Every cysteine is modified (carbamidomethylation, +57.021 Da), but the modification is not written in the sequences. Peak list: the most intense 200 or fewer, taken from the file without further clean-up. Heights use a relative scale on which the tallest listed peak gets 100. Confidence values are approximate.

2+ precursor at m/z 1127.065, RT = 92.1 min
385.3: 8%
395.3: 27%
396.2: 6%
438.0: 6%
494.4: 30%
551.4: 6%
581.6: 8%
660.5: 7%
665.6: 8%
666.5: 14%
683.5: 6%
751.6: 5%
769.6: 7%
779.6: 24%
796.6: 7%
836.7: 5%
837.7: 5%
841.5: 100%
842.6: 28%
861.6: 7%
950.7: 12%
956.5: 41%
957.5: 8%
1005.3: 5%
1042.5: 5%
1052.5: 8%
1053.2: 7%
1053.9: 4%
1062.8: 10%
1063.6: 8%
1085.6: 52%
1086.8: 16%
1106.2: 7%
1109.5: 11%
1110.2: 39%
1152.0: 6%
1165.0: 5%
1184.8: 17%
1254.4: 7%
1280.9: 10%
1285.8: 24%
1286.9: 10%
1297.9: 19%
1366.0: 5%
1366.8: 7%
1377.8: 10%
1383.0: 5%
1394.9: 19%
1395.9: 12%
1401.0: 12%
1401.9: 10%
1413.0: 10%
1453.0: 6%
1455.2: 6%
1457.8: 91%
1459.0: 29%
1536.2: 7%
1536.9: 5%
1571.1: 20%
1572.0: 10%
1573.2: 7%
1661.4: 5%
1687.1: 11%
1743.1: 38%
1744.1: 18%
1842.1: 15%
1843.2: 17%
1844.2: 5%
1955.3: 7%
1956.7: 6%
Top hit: unassigned
Observed mass: 2252.115 Da

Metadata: Species of origin: Mus musculus. The sample was digested using trypsin. Spectra were acquired by CID fragmentation; the instrument was LTQ Orbitrap Elite. Fragment tolerance: 0.5 m/z.